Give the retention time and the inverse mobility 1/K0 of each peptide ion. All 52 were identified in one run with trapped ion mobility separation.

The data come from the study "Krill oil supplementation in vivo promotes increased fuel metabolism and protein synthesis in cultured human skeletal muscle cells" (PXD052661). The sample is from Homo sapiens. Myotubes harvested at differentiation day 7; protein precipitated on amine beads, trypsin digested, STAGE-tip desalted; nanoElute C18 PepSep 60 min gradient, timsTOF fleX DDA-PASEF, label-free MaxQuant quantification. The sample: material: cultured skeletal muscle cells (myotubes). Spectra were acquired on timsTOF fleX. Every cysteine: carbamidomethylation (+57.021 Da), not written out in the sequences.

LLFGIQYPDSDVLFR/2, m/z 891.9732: 54.5 min, 1/K0 1.029
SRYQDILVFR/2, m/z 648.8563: 27.3 min, 1/K0 0.883
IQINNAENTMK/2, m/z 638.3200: 15.0 min, 1/K0 0.885
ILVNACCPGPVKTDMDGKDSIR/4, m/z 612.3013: 22.3 min, 1/K0 0.860
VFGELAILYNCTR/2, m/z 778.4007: 41.8 min, 1/K0 0.952
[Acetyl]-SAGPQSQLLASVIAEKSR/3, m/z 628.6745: 21.1 min, 1/K0 0.873
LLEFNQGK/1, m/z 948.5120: 18.9 min, 1/K0 1.273
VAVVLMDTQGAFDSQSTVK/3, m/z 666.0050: 34.8 min, 1/K0 0.857
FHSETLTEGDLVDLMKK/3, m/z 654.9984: 31.8 min, 1/K0 0.872
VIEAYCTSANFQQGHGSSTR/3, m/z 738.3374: 16.4 min, 1/K0 0.890
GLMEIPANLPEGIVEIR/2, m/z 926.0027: 51.7 min, 1/K0 1.015
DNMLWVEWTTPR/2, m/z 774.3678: 46.9 min, 1/K0 0.936
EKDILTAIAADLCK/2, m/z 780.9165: 42.6 min, 1/K0 0.938
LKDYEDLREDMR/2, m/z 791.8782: 16.9 min, 1/K0 0.973
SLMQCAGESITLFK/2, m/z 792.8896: 38.8 min, 1/K0 0.947
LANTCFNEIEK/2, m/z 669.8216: 20.0 min, 1/K0 0.891
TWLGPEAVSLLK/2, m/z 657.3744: 42.4 min, 1/K0 0.878
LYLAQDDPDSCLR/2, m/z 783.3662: 24.9 min, 1/K0 0.957
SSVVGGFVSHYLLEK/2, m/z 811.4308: 36.0 min, 1/K0 1.029
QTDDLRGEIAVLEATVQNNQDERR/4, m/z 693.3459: 39.0 min, 1/K0 0.860
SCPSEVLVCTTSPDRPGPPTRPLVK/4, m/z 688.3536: 24.1 min, 1/K0 0.864
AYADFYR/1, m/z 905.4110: 17.6 min, 1/K0 1.270
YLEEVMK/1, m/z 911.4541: 18.5 min, 1/K0 1.270
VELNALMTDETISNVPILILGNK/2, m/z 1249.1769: 58.4 min, 1/K0 1.214
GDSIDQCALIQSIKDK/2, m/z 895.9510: 27.8 min, 1/K0 1.074
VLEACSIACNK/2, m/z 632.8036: 15.9 min, 1/K0 0.857
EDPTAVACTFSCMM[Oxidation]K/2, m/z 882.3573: 29.5 min, 1/K0 0.977
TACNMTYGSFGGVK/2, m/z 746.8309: 21.6 min, 1/K0 0.925
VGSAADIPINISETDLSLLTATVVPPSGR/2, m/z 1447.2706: 59.0 min, 1/K0 1.266
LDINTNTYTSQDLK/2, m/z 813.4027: 24.6 min, 1/K0 0.953
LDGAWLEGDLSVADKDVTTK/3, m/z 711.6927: 37.0 min, 1/K0 0.889
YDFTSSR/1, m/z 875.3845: 12.3 min, 1/K0 1.245
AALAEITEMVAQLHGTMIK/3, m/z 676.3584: 52.5 min, 1/K0 0.856
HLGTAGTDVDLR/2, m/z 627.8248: 14.5 min, 1/K0 0.864
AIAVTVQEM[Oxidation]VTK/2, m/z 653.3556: 20.4 min, 1/K0 0.886
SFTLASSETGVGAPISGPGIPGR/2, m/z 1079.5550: 36.7 min, 1/K0 1.094
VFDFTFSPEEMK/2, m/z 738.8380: 41.9 min, 1/K0 0.915
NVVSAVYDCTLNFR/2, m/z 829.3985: 38.5 min, 1/K0 0.969
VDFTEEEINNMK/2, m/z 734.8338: 25.9 min, 1/K0 0.925
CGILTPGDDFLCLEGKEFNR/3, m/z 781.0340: 42.6 min, 1/K0 0.922
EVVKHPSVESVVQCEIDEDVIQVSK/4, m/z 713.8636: 36.5 min, 1/K0 0.863
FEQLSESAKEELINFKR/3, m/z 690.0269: 27.1 min, 1/K0 0.880
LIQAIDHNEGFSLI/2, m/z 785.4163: 42.0 min, 1/K0 0.952
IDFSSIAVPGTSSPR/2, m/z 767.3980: 35.1 min, 1/K0 0.947
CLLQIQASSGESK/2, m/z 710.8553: 22.1 min, 1/K0 0.895
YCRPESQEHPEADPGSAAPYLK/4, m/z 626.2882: 16.8 min, 1/K0 0.868
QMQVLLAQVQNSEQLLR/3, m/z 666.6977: 43.9 min, 1/K0 0.893
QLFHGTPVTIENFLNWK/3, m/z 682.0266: 49.0 min, 1/K0 0.873
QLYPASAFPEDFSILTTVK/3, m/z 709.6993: 53.8 min, 1/K0 0.892
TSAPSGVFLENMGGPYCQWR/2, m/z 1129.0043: 40.5 min, 1/K0 1.105
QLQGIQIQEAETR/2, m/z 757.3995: 21.9 min, 1/K0 0.947
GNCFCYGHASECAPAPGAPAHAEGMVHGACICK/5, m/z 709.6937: 21.2 min, 1/K0 0.891